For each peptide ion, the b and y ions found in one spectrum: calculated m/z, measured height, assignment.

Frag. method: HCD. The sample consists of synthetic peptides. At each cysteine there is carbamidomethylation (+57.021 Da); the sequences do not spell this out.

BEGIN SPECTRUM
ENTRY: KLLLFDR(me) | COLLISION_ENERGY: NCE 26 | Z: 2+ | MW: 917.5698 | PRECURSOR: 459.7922
| m/z | intensité | attribution |
| --- | --- | --- |
| 189.135 | 12 | y1 |
| 242.186 | 12 | b2 |
| 304.162 | 3 | y2 |
| 355.270 | 8 | b3 |
| 451.230 | 15 | y3 |
| 468.354 | 5 | b4 |
| 564.314 | 37 | y4 |
| 677.398 | 100 | y5 |
| 730.450 | 3 | b6 |
| 790.482 | 62 | y6 |
END SPECTRUM

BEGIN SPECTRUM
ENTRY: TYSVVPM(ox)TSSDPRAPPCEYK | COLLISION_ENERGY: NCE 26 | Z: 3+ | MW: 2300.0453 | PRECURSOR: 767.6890
| m/z | intensité | attribution |
| --- | --- | --- |
| 265.118 | 15 | b2 |
| 310.176 | 3 | y2 |
| 352.150 | 8 | b3 |
| 451.219 | 10 | b4 |
| 550.287 | 9 | b5 |
| 559.277 | 36 | y9^2+ |
| 754.346 | 2 | y13^2+ |
| 793.355 | 1 | y6 |
| 827.864 | 1 | y14^2+ |
| 864.392 | 5 | y7 |
| 876.390 | 100 | y15^2+ |
| 925.924 | 22 | y16^2+ |
| 975.458 | 5 | y17^2+ |
| 1018.974 | 27 | y18^2+ |
| 1020.493 | 7 | y8 |
| 1117.546 | 19 | y9 |
| 1184.514 | 2 | b11 |
END SPECTRUM

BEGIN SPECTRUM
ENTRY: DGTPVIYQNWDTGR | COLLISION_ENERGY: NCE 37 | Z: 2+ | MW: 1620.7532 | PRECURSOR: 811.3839
| m/z | intensité | attribution |
| --- | --- | --- |
| 173.056 | 8 | b2 |
| 175.119 | 13 | y1 |
| 232.140 | 9 | y2 |
| 274.103 | 11 | b3 |
| 333.188 | 73 | y3 |
| 371.156 | 3 | b4 |
| 448.215 | 13 | y4 |
| 470.225 | 8 | b5 |
| 583.309 | 1 | b6 |
| 634.294 | 14 | y5 |
| 674.836 | 2 | y11^2+ |
| 748.337 | 28 | y6 |
| 876.396 | 31 | y7 |
| 1039.459 | 100 | y8 |
| 1152.543 | 75 | y9 |
| 1251.612 | 17 | y10 |
| 1348.664 | 24 | y11 |
END SPECTRUM

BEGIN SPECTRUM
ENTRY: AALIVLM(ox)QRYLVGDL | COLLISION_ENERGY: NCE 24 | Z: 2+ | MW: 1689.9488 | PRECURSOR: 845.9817
| m/z | intensité | attribution |
| --- | --- | --- |
| 132.102 | 13 | y1 |
| 143.081 | 3 | b2 |
| 247.129 | 20 | y2 |
| 256.166 | 70 | b3 |
| 304.150 | 23 | y3 |
| 369.250 | 60 | b4 |
| 403.219 | 58 | y4 |
| 468.318 | 52 | b5 |
| 506.802 | 45 | b9^2+ |
| 516.303 | 16 | y5 |
| 581.402 | 20 | b6 |
| 588.334 | 100 | b10^2+ |
| 612.326 | 1 | y10^2+ |
| 644.876 | 75 | b11^2+ |
| 661.860 | 4 | y11^2+ |
| 679.366 | 9 | y6 |
| 694.410 | 46 | b12^2+ |
| 718.403 | 7 | y12^2+ |
| 722.921 | 9 | b13^2+ |
| 728.438 | 17 | b7 |
| 774.945 | 3 | y13^2+ |
| 780.434 | 18 | b14^2+ |
| 835.467 | 18 | y7 |
| 856.496 | 8 | b8 |
| 963.526 | 26 | y8 |
| 1012.597 | 26 | b9 |
| 1110.561 | 39 | y9 |
| 1175.661 | 33 | b10 |
| 1223.645 | 54 | y10 |
| 1288.745 | 80 | b11 |
| 1322.714 | 55 | y11 |
| 1387.813 | 26 | b12 |
| 1435.798 | 9 | y12 |
| 1444.834 | 4 | b13 |
| 1559.861 | 3 | b14 |
END SPECTRUM

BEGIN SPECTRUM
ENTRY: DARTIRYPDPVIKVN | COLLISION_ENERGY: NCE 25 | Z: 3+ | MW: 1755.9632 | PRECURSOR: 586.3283
| m/z | intensité | attribution |
| --- | --- | --- |
| 544.778 | 100 | b9^2+ |
| 669.429 | 31 | y6 |
| 699.380 | 15 | b12^2+ |
| 763.428 | 23 | b13^2+ |
END SPECTRUM

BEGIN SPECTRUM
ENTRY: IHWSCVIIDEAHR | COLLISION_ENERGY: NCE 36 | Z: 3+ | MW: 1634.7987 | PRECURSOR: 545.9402
| m/z | intensité | attribution |
| --- | --- | --- |
| 175.119 | 36 | y1 |
| 251.150 | 34 | b2 |
| 312.178 | 10 | y2 |
| 314.146 | 2 | y5^2+ |
| 342.650 | 2 | b5^2+ |
| 370.688 | 3 | y6^2+ |
| 383.215 | 31 | y3 |
| 437.230 | 18 | b3 |
| 512.258 | 58 | y4 |
| 524.262 | 10 | b4 |
| 627.284 | 88 | y5 |
| 684.292 | 29 | b5 |
| 740.369 | 100 | y6 |
| 783.361 | 43 | b6 |
| 853.453 | 29 | y7 |
| 896.445 | 12 | b7 |
| 952.521 | 3 | y8 |
| 1199.584 | 3 | y10 |
END SPECTRUM

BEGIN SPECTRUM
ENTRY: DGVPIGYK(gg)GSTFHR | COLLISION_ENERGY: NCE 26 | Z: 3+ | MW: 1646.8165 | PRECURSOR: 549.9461
| m/z | intensité | attribution |
| --- | --- | --- |
| 173.056 | 3 | b2 |
| 175.119 | 1 | y1 |
| 272.124 | 7 | b3 |
| 459.246 | 1 | y3 |
| 473.746 | 1 | y7^2+ |
| 583.789 | 13 | y9^2+ |
| 640.331 | 5 | y10^2+ |
| 688.857 | 100 | y11^2+ |
| 704.347 | 4 | y6 |
| 946.485 | 2 | y7 |
| 1166.570 | 4 | y9 |
END SPECTRUM

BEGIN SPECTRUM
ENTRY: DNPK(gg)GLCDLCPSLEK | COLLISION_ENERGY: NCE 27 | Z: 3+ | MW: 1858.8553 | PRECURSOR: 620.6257
| m/z | intensité | attribution |
| --- | --- | --- |
| 147.113 | 10 | y1 |
| 230.077 | 27 | b2 |
| 276.155 | 4 | y2 |
| 287.166 | 8 | y5^2+ |
| 367.181 | 6 | y6^2+ |
| 370.190 | 2 | b6^2+ |
| 389.239 | 5 | y3 |
| 507.719 | 3 | b8^2+ |
| 561.252 | 9 | y9^2+ |
| 573.324 | 58 | y5 |
| 733.355 | 37 | y6 |
| 739.373 | 5 | b6 |
| 767.374 | 8 | y12^2+ |
| 815.900 | 100 | y13^2+ |
| 846.439 | 13 | y7 |
| 961.466 | 15 | y8 |
| 1014.431 | 5 | b8 |
| 1121.497 | 7 | y9 |
| 1291.602 | 5 | y11 |
END SPECTRUM

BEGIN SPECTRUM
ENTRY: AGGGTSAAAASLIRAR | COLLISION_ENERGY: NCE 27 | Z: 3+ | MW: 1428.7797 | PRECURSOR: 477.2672
| m/z | intensité | attribution |
| --- | --- | --- |
| 129.066 | 19 | b2 |
| 175.119 | 2 | y1 |
| 186.087 | 6 | b3 |
| 243.109 | 4 | b4 |
| 344.156 | 3 | b5 |
| 393.751 | 3 | y7^2+ |
| 429.269 | 9 | y8^2+ |
| 464.788 | 33 | y9^2+ |
| 500.307 | 43 | y10^2+ |
| 543.823 | 92 | y11^2+ |
| 594.346 | 38 | y12^2+ |
| 622.857 | 35 | y13^2+ |
| 651.368 | 100 | y14^2+ |
| 679.879 | 92 | y15^2+ |
END SPECTRUM

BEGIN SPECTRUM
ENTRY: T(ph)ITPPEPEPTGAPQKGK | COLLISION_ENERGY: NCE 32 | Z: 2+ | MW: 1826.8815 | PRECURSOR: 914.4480
| m/z | intensité | attribution |
| --- | --- | --- |
| 204.134 | 3 | y2 |
| 295.105 | 1 | b2 |
| 332.229 | 3 | y3 |
| 555.301 | 2 | y11^2+ |
| 557.341 | 10 | y5 |
| 668.349 | 4 | y13^2+ |
| 685.399 | 1 | y7 |
| 716.875 | 100 | y14^2+ |
| 767.399 | 6 | y15^2+ |
| 883.500 | 8 | y9 |
| 1109.595 | 16 | y11 |
| 1335.690 | 10 | y13 |
| 1432.743 | 7 | y14 |
END SPECTRUM